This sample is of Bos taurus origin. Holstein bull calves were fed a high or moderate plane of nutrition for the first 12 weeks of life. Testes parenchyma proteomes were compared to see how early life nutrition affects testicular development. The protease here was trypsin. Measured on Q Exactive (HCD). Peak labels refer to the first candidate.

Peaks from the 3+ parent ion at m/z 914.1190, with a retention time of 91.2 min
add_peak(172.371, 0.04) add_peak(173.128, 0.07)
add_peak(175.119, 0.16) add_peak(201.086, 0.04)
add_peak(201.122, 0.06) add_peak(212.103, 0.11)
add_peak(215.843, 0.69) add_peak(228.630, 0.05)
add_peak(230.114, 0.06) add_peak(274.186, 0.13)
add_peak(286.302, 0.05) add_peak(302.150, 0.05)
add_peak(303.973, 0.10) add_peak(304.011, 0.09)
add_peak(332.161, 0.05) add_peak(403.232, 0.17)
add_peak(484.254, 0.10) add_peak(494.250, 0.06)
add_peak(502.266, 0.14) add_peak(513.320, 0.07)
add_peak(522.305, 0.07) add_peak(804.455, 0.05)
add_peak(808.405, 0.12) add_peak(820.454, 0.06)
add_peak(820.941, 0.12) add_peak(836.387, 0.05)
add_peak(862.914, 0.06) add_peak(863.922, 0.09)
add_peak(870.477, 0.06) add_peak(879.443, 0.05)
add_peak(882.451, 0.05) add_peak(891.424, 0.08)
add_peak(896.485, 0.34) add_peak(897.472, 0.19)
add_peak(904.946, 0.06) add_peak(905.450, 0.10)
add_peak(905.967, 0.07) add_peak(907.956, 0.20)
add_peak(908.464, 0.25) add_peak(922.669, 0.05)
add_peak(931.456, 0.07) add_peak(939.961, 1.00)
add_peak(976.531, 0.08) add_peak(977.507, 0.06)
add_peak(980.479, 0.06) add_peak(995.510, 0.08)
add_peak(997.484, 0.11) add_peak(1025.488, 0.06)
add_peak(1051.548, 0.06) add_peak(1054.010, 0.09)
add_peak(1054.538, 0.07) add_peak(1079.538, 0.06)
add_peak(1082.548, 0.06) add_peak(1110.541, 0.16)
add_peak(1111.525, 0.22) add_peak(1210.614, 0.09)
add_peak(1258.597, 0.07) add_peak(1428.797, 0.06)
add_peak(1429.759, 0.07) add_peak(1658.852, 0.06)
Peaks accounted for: [(939.961, "y16^2"), (908.464, "y16-CH4SO^2+i"), (907.956, "y16-CH4SO^2"), (1110.541, "y9"), (175.119, "y1"), (502.266, "b5-H2O"), (997.484, "y17^2"), (1054.010, "y18^2"), (891.424, "y15^2"), (931.456, "y16-NH3^2"), (513.320, "y4"), (862.914, "y14^2"), (302.150, "b3-H2O")]
First choice: ATFTVNLDPGPLEQFPHSM[+15.9949]EPQLR (confidence 90%)
PTMs: oxidation on M19
Formula: C122H186N32O38S
Monoisotopic mass: 2739.3327 Da
Mass error: +0.9 ppm
Intensity explained: 35%
Cleavages seen: 8 of 23
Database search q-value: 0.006
From protein: mRNA turnover protein 4 homolog (MRTO4, A4FV84)
Precursor neutral mass: 2739.335 Da
Order not shown by the fragments: A1-N6, P11-F15, P16-E20, P21-L23